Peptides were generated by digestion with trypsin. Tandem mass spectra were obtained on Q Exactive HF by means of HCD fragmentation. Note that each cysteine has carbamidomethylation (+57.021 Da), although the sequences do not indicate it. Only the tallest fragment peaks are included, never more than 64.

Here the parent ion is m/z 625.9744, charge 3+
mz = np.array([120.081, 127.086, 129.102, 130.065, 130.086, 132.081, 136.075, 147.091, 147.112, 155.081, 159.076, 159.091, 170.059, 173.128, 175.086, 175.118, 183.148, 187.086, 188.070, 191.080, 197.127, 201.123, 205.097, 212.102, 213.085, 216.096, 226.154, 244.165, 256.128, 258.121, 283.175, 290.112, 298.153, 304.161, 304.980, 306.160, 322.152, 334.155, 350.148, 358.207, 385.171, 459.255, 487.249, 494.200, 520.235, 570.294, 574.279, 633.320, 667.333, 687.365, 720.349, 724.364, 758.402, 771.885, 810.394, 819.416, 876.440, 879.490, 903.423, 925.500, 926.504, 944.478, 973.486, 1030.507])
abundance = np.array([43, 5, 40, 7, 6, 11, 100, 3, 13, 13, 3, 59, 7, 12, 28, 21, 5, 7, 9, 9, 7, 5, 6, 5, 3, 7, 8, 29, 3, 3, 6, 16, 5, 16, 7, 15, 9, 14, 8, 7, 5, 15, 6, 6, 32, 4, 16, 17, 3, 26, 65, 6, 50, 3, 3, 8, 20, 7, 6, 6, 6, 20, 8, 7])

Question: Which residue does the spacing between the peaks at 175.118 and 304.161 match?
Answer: The two peaks differ by 129.043; this matches glutamate (E), residue mass 129.043.

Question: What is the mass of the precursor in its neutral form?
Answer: 1874.901 Da, obtained as 3 × (m/z − 1.00728).

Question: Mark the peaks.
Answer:
ion	m/z
y1	175.12
y2	304.16
y4	520.24
y5	633.32
y6	720.35
y7	819.42
y8	876.44
y9	973.49
y9 2+	487.25
y10	1030.51
y15 2+	771.89
b2	334.16
b8	903.42
a2	306.16
internal-GPG	212.10
internal-PGT	256.13
internal-KPG	283.18
internal-PGTE	385.17
immonium F	120.08
immonium W	159.09

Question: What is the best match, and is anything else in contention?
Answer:
1. FWKPGTEGPGVSISEER [0.99]
Probably mixed in: GSYWAIDTNPK [z=2] - y1 147.11, y2 244.17, y3 358.21, y4 459.26, b4 494.20, y5 574.28, y6 687.37, y7 758.40, y8 944.48